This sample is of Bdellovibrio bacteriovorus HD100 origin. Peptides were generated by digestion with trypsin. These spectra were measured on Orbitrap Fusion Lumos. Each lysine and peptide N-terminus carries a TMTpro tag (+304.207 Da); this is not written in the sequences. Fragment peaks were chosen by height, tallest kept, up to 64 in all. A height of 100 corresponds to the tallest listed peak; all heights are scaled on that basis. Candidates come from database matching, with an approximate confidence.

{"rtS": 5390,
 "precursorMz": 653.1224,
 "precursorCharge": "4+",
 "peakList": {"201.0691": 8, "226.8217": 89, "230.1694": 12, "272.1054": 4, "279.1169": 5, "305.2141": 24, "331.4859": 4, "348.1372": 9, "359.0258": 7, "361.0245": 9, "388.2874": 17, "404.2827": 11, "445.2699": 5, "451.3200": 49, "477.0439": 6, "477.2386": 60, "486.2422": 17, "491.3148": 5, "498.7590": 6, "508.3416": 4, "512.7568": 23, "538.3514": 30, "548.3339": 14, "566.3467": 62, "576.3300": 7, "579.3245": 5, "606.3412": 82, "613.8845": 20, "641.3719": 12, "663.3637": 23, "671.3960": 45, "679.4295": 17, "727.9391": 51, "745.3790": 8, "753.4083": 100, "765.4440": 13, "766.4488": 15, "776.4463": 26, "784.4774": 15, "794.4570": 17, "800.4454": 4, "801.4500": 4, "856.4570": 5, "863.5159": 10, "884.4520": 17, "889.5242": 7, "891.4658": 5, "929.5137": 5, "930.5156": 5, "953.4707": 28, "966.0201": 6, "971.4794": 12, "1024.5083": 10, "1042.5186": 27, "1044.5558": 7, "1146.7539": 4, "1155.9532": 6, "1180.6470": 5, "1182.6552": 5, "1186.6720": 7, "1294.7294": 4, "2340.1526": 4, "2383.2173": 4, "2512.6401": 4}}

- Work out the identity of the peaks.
  b4: 753.41
b3: 606.34
y2: 566.35
y7 2+: 727.94
y1: 451.32
y6 2+: 671.40
b6-H2O: 953.47
b7: 1042.52
y4-H2O: 776.45
intact tag: 305.21
int. DKD: 663.36
y5 2+: 613.88
y3: 679.43
y4: 794.46
b5: 884.45
y8 2+: 784.48
y2-H2O: 548.33
b6: 971.48
b1: 404.28
y10 2+: 863.52
b7-H2O: 1024.51
b12 2+: 966.02
a5: 856.46
b2: 491.31
int. FM: 279.12

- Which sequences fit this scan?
  VSDFMSALLDKDIDK (0.99)

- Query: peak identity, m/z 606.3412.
  mz=606.3412; ion=b3; description=the first 3 residues (VSD), charge 1+

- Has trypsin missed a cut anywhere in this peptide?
  Yes, 1; the enzyme did not cut after K11.

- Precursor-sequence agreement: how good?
  The error is 0.0 ppm, given a calculated m/z of 653.1224.